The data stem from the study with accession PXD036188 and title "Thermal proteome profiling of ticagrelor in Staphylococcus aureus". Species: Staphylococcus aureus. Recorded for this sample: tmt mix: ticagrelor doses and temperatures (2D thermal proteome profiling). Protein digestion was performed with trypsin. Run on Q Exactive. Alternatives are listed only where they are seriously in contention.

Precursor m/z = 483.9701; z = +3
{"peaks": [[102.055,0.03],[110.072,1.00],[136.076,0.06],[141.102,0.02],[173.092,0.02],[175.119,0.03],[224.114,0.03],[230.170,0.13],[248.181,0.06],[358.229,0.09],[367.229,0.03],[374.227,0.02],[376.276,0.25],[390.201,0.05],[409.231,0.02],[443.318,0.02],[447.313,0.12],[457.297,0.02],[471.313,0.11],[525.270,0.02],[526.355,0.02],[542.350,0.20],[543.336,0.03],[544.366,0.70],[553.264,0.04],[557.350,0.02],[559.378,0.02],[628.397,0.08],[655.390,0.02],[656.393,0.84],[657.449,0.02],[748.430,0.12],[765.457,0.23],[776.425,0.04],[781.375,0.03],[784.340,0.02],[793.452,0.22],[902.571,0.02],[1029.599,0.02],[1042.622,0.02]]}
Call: [TMT6plex]-QIANHIPAK[TMT6plex]
Certainty: almost certain, 99%
Calculated mass: 1448.8869 Da; Backbone bonds with an ion: 8 of 8; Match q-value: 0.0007; Neutral mass: 1448.888 Da
Labelled peaks: H immonium = 110.072 | whole tag = 230.170 | b1 = 358.229 | y1 = 376.276 | a2 = 443.318 | y2 = 447.313 | b2 = 471.313 | y3-H2O = 526.355 | b3 = 542.350 | y3 = 544.366 | a4 = 628.397 | b4 = 656.393 | y4 = 657.449 | a5 = 765.457 | b5-NH3 = 776.425 | b5 = 793.452